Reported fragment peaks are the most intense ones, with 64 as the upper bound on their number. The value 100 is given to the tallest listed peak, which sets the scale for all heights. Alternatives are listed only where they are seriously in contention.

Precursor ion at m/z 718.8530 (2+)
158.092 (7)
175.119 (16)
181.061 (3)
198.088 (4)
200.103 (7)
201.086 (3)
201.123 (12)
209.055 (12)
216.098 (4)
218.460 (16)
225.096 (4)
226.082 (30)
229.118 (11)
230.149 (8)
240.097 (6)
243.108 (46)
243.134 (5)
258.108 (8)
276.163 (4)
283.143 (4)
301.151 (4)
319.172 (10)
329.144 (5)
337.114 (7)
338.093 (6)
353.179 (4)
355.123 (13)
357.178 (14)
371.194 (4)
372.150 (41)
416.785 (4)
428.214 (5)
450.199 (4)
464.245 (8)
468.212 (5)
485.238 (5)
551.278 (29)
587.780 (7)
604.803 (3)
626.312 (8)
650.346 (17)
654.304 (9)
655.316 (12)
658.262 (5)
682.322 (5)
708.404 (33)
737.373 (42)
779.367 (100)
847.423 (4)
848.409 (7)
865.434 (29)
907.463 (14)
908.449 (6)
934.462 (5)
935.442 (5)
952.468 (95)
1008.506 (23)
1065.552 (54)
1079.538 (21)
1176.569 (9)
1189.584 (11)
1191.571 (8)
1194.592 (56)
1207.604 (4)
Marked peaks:
ion	m/z
y(1)-NH3	158.092
y(1)	175.119
internal SQ-H2O	198.088
internal LS	201.123
internal SQ	216.098
b(2)-H2O	225.096
b(2)-NH3	226.082
internal QE-H2O	240.097
b(2)	243.108
internal EL	243.134
internal QE	258.108
y(2)	276.163
internal QEL-H2O	353.179
b(3)-NH3	355.123
internal QEL	371.194
b(3)	372.150
y(4)	464.245
b(4)-NH3	468.212
b(4)	485.238
y(5)	551.278
y(6)	650.346
b(6)-H2O	682.322
y(7)	737.373
y(8)-H2O	847.423
y(8)-NH3	848.409
y(8)	865.434
y(9)-H2O	934.462
y(9)-NH3	935.442
y(9)	952.468
y(10)	1065.552
y(11)	1194.592
Call: NQELSQSVSSTTR [0.99]
From protein: TATA element modulatory factor (TMF1, P82094)
Protein's organism: Homo sapiens
Order not fixed by the main ion series: N1-Q2, S10-T11

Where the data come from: Source organism: Homo sapiens. Experimental condition: material: cells; extract: streptavidin pull-down of biotinylated proteins. Cleavage enzyme: trypsin. Mass spectrometer used: Q Exactive HF. The software merged each recognised isotope cluster into one peak at charge 1.